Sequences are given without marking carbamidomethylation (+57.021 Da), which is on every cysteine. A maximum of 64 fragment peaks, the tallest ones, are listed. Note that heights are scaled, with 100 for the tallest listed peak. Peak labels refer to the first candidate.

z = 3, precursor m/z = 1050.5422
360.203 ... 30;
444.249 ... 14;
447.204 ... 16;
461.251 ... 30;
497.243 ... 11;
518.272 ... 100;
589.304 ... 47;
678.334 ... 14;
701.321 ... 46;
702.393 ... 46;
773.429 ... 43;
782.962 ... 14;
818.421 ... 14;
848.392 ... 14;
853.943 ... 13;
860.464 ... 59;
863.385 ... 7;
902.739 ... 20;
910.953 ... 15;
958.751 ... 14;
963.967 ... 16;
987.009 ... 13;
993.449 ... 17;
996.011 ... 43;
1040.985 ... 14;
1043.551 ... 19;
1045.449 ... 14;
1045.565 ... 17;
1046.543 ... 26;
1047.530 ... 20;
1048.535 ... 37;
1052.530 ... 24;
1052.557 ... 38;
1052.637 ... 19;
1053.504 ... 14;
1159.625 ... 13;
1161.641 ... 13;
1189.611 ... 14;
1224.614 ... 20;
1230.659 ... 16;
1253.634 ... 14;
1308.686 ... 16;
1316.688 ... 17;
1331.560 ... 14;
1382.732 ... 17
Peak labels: 360.20 [y3], 461.25 [y4], 518.27 [y5], 589.30 [y6], 702.39 [y7], 773.43 [y8], 860.46 [y9], 1046.54 [y10], 1159.63 [y11], 1230.66 [y12], 1161.64 [y23++], 910.95 [b17++], 996.01 [b19++], 1052.56 [b20++], 1224.61 [b23++], 1316.69 [b25++], 987.01 [b19-H2O++], 1043.55 [b20-H2O++]
Sequence: YLESSTFLVGHSLSIADVAIWSALAGTGQR (high)
Modifications: none
Monoisotopic mass: 3148.6193 Da
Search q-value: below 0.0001
Precursor neutral mass: 3148.605 Da
Stretches of unproven order: Y1-F7, L8-D17, G28-R30

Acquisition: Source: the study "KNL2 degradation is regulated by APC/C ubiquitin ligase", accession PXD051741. The material is from Arabidopsis thaliana. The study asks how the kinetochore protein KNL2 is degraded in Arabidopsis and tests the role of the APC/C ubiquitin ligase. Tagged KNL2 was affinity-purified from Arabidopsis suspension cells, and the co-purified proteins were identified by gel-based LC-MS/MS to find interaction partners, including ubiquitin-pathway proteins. Recorded for this sample: extract: IgG bead affinity purification, in-gel tryptic digest. enzyme=trypsin. The experiment used maXis as its mass spectrometer.